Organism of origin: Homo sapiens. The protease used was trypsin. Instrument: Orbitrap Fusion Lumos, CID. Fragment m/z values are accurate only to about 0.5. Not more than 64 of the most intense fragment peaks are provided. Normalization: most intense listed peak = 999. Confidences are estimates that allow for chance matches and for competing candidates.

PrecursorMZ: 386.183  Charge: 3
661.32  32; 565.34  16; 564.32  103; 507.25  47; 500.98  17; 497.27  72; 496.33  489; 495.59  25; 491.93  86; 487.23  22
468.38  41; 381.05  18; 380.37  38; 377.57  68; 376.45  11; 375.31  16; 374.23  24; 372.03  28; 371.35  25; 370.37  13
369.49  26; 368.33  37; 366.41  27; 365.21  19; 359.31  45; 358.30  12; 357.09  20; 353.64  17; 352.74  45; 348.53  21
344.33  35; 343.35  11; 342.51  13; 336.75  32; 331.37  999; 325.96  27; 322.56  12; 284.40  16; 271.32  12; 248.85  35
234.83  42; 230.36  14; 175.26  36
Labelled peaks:
175.26,y_1 +R
507.25,y_4 +GC(+57.02)D
564.32,y_5 +G
661.32,y_6 +P
359.31,b_1 +(+229.16)-E
496.33,b_2 +H
248.85,b_2++
325.96,b_4++ +PG
491.93,b_7++ +GC(+57.02)D
468.38,a_2
331.37,y_6++ or a_1
497.27,b_2 M+1
565.34,y_5 M+1
Putative IDs:
1. (+229.16)-EHPGGC(+57.02)DR | 0.90
Theoretical neutral mass: 1155.5294 Da
Matched intensity: 74%
Bonds covered: 5 of 7
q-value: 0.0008
From protein: PH and SEC7 domain-containing protein 3 (PSD3, Q9NYI0)
Residues whose order the peaks leave open: G5-D7